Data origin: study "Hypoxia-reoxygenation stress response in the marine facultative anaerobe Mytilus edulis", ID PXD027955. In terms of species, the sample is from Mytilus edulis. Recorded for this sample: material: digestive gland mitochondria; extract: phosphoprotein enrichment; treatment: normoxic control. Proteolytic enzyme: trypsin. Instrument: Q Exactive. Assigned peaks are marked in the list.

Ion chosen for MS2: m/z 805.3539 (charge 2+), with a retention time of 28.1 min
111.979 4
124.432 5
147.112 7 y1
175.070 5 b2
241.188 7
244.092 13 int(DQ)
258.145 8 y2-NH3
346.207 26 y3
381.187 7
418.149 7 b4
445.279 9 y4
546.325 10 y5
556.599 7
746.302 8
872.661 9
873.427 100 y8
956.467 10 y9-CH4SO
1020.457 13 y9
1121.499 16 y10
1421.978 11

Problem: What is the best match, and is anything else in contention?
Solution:
#1 SSDQATM[Oxidation]PDDTVAQK - 99%

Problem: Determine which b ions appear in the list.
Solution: b2 and b4.

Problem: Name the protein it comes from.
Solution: MYH9s (MEDL_12485, A0A8S3QQ76), residues 388 to 402.

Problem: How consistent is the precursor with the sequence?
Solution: Compared with the calculated m/z (805.3541), the error amounts to -0.3 ppm.